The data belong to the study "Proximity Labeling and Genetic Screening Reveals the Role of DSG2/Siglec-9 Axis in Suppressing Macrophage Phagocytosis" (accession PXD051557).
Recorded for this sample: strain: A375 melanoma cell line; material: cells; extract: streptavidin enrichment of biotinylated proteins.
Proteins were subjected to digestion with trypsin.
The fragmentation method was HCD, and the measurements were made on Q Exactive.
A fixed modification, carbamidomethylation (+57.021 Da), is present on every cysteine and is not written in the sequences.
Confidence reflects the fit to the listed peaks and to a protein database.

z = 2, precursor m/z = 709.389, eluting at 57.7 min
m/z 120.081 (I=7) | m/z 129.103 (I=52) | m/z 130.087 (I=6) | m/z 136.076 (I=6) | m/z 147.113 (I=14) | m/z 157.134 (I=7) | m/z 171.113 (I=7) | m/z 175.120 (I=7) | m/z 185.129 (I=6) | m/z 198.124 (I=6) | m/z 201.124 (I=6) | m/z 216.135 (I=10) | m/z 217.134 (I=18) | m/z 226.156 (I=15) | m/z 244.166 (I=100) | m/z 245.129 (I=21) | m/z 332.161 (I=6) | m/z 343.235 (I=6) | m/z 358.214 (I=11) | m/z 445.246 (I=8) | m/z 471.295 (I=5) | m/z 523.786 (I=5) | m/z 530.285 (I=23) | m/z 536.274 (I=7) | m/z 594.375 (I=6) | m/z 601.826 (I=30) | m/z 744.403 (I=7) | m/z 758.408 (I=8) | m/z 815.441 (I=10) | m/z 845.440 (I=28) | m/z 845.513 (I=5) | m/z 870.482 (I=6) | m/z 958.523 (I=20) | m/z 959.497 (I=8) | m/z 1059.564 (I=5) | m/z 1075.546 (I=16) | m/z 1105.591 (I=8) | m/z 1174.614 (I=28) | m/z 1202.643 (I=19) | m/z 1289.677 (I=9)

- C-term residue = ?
  Lysine, K.

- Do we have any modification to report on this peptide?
  No reportable modification.

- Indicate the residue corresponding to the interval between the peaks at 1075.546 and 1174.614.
  The gap equals 99.068 and corresponds to valine (V), which has a residue mass of 99.068.

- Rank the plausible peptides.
  KSPFLSSAEGAVPK
Confidence in the match: 99%

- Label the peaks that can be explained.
  120.081,Imm-F
129.103,y1-H2O
130.087,y1-NH3
147.113,y1
171.113,AV internal
198.124,b2-H2O
201.124,LS internal
216.135,b2
217.134,PF-CO internal
226.156,y2-H2O
244.166,y2
245.129,PF internal
332.161,SPF internal
343.235,y3
358.214,PFL internal
445.246,SPFL internal
471.295,y5
601.826,y12++
758.408,y8
845.440,y9
958.523,y10
1075.546,b11
1105.591,y11
1174.614,b12
1202.643,y12
1289.677,y13

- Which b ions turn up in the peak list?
  b2, b11 and b12.

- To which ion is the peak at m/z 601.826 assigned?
  The m/z 601.826 peak is y12++, meaning the last 12 residues (PFLSSAEGAVPK), charge 2+.

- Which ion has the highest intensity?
  m/z 244.166 represents y2, namely the last 2 residues (PK), charge 1+.